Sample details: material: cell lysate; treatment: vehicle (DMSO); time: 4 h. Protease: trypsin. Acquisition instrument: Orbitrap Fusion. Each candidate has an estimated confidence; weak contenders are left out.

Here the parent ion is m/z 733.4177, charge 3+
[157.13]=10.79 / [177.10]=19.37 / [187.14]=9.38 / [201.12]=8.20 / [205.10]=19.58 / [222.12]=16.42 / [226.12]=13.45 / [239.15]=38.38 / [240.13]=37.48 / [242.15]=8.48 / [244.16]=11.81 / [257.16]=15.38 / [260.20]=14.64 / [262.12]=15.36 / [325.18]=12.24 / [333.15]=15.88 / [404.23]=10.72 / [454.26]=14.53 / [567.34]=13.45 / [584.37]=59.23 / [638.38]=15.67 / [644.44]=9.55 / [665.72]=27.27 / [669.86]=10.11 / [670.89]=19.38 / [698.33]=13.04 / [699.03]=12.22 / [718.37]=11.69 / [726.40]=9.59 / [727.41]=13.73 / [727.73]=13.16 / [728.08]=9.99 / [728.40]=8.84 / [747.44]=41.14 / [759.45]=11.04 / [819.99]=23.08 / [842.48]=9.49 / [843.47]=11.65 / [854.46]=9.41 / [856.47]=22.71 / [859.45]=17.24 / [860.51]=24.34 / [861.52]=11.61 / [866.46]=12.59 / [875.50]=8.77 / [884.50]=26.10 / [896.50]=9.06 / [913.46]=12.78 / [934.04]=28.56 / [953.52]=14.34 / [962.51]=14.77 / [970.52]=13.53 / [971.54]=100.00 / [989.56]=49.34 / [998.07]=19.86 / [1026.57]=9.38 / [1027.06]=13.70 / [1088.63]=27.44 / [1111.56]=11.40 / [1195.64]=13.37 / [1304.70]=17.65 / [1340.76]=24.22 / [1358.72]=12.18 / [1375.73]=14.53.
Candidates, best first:
1. KQPLDKLASEVEIYPQVLK (very strong, 99%)
Theoretical neutral mass: 2197.2358 Da
Explained intensity: 54%
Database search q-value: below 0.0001
Species: Enterocloster citroniae
Order taken from the database: K1-Q2, P3-L4, D5-L7, S9-E10, Q16-V17
Peak annotations: 260.20: y2; 244.16: y4++; 584.37: y5; 747.44: y6; 860.51: y7; 989.56: y8; 1088.63: y9; 1304.70: y11; 1375.73: y12; 866.46: y15++; 971.54: y17++; 257.16: b2; 669.86: b12++; 726.40: b13++; 856.47: b15++; 1026.57: b18++; 567.34: y5-NH3; 1358.72: y12-NH3; 1027.06: y18-NH3++; 239.15: b2-H2O; 240.13: b2-NH3; 727.41: parent-H2O+++; 727.73: parent-NH3+++; 226.12: int(QP); 325.18: int(PQV); 454.26: int(PLDK); 638.38: int(PLDKLA)